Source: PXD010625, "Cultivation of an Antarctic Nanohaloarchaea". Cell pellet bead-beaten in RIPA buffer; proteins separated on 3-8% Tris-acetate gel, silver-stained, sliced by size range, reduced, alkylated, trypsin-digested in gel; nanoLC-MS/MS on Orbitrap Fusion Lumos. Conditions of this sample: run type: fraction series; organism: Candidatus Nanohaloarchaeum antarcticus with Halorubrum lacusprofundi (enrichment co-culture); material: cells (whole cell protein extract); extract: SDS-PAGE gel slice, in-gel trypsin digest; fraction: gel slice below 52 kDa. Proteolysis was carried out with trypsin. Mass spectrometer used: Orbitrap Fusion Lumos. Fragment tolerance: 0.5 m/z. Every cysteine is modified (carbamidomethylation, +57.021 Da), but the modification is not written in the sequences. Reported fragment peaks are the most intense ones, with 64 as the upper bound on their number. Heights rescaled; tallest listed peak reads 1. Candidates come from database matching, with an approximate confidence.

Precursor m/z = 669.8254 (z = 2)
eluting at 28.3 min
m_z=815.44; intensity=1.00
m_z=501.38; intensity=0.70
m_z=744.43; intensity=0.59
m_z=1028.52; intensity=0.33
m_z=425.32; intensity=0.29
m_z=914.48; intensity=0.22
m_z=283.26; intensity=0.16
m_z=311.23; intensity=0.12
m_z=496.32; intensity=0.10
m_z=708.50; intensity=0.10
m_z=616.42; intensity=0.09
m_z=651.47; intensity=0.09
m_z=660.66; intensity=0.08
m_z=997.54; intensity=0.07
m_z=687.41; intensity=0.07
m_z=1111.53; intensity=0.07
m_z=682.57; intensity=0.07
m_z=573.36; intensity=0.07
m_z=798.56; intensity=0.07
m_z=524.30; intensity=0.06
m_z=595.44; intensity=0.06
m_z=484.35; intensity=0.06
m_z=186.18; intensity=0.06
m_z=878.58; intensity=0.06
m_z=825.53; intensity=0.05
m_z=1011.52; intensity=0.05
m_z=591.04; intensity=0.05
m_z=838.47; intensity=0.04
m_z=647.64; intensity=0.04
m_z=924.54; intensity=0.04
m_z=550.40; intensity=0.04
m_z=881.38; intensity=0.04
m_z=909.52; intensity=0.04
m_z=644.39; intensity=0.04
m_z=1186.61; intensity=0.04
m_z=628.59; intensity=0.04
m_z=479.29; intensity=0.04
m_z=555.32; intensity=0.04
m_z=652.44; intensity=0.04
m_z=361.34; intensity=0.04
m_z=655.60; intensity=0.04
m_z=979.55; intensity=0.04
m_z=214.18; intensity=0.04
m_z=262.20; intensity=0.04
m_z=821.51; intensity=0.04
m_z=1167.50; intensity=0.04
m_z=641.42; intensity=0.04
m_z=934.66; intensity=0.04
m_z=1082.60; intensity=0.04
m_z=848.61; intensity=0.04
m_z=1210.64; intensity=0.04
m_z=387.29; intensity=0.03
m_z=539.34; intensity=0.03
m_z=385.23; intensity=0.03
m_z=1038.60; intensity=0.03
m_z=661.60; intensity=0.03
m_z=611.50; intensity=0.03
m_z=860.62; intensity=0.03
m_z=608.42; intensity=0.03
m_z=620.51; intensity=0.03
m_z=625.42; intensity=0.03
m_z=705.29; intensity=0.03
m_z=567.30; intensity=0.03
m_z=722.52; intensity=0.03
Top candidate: YFNVAGADPQTR
P(correct): 0.99
PTMs: none
Elemental formula: C59H87N17O19
Calculated monoisotopic mass: 1337.6364 Da
Bonds covered: 7 of 11
Precursor neutral mass: 1337.636 Da
Fragment ions:
283.26,a2+
311.23,b2+
387.29,y3-NH3+
425.32,b3+
484.35,y4-NH3+
496.32,a4+
501.38,y4+
524.30,b4+
567.30,a5+
595.44,b5+
616.42,y5+
660.66,precursor-H2O++
687.41,y6+
744.43,y7+
815.44,y8+
838.47,b8+
914.48,y9+
1011.52,y10-NH3+
1028.52,y10+